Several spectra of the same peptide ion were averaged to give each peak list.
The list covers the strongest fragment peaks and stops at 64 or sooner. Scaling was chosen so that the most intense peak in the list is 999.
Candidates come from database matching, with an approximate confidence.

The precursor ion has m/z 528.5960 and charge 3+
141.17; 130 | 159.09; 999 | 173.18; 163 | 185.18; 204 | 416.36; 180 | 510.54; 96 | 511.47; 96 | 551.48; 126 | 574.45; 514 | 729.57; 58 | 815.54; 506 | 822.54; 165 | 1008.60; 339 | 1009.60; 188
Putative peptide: LFDAEEGTM(+15.99)SALRK, highly likely, 90%
Elemental formula: C67H110N18O24S; Calculated mass: 1582.7661 Da; Matched intensity: 37%; Stretches of unproven order: L1-E5, E6-G7, T8-M9, S10-A11, L12-K14
Peaks accounted for:
141.17; 130 ? | 159.09; 999 ? | 173.18; 163 ? | 185.18; 204 ? | 416.36; 180 y3 | 510.54; 96 ? | 511.47; 96 ? | 551.48; 126 ? | 574.45; 514 y5 | 729.57; 58 ? | 815.54; 506 ? | 822.54; 165 y7 | 1008.60; 339 y9 | 1009.60; 188 y9 isotope

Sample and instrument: The sample was prepared from Zea mays. Fragmented by HCD. Fragment masses are of low resolution, good to about 0.5 m/z.